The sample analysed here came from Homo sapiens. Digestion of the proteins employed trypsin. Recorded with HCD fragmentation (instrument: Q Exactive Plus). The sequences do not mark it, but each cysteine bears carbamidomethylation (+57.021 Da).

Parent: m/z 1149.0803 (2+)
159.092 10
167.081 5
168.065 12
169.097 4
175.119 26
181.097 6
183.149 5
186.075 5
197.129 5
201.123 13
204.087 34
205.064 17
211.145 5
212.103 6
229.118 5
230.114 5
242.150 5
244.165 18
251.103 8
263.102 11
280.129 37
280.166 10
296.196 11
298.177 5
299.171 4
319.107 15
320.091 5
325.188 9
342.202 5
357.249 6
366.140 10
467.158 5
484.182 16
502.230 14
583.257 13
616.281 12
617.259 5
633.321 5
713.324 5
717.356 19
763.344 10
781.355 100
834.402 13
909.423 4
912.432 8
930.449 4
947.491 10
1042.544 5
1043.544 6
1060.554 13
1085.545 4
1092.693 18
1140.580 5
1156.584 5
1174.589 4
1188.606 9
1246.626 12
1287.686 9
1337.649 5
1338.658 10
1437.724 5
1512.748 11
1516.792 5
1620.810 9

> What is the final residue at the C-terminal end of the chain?
Phenylalanine [F].

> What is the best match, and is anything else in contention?
LLDFGSLSNLQVTQPTVGM[Oxidation]NF
Reliability: 0.99
Runners-up: nothing close

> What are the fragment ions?
263.102 = y2-17, 280.129 = y2, 280.166 = int. PTV-18, 298.177 = int. PTV, 319.107 = int. GM[Oxidation]N, 342.202 = b3, 467.158 = y4-17, 484.182 = y4, 502.230 = int. PTVGM[Oxidation], 583.257 = y5, 633.321 = b6, 717.356 = y7-64, 763.344 = y7-18, 781.355 = y7, 909.423 = y8, 930.449 = b9-17, 947.491 = b9, 1042.544 = b10-18, 1043.544 = b10-17, 1060.554 = b10, 1140.580 = prec-17^2, 1188.606 = b11, 1287.686 = b12, 1516.792 = b14

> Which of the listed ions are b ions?
b3, b6, b9, b10, b11, b12 and b14.

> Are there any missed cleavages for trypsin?
No missed cleavages.

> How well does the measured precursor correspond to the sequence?
We calculate m/z 1149.0777, so the error is +2.2 ppm.